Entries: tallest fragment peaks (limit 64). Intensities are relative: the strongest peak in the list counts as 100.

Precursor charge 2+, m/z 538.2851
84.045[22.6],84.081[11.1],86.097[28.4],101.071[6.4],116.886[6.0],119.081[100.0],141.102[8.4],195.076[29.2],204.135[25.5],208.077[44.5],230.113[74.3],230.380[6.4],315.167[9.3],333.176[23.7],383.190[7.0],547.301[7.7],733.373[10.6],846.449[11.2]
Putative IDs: {"TQLADTLEK[Carbamidomethyl]": "60%", "TQLADTLE[Carbamidomethyl]K": "15%"}
Peak identities, taking the likeliest candidate: 204.135 -> y(1), 333.176 -> y(2), 547.301 -> y(4), 733.373 -> y(6), 846.449 -> y(7), 230.113 -> b(2), 315.167 -> y(2)-H2O, 84.045 -> imm(E-H2O), 86.097 -> imm(L/I), 101.071 -> imm(Q)

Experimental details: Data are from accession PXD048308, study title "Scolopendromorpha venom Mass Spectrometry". Sample details: organism: Hemiscolopendra marginata; material: whole venom; extract: tryptic digest with spiked E. coli protein standards. Protein digestion was performed with trypsin. Source instrument: Q Exactive HF.